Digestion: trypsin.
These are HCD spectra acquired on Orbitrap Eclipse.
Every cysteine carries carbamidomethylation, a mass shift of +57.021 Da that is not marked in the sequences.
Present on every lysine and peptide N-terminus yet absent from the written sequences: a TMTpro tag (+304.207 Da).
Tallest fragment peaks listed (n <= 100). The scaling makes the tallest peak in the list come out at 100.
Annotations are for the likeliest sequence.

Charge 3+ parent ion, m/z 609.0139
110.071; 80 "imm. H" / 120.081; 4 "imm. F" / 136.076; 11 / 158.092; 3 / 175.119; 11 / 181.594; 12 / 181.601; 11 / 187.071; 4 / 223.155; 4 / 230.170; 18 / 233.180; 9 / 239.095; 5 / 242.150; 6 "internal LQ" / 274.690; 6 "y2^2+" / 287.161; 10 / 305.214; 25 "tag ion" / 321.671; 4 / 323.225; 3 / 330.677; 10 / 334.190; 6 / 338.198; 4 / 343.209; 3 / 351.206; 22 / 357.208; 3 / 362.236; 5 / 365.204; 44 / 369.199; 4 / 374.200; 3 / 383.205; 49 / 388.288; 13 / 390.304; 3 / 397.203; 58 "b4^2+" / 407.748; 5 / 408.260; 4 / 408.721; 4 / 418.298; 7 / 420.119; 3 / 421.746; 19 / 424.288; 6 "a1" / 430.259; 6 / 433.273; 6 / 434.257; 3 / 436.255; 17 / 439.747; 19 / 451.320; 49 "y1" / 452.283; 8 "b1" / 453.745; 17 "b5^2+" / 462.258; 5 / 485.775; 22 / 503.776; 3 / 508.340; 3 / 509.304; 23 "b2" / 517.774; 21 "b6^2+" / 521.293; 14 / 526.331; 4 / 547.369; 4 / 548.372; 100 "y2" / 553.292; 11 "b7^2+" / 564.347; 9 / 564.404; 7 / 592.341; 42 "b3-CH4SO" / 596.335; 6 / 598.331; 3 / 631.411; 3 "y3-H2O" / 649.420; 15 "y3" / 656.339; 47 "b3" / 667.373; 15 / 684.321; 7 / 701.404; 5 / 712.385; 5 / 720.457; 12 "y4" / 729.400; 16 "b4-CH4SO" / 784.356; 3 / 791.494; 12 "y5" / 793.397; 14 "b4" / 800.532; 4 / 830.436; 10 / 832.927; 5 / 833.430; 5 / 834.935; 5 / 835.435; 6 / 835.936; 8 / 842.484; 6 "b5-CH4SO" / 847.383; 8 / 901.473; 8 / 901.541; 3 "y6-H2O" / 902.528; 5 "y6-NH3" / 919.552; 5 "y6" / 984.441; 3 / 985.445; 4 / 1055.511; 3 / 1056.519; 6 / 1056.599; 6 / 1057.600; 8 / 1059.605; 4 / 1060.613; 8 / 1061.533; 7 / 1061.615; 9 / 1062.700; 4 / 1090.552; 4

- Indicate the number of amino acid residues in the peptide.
  The peptide has 11 residues.

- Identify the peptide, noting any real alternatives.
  {"FGM[Oxidation]HLQAATPK": "very high, 99%"}

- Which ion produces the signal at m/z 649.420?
  The signal at m/z 649.420 corresponds to y3, namely the last 3 residues (TPK), charge 1+.

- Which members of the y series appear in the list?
  y1, y2, y3, y4, y5 and y6.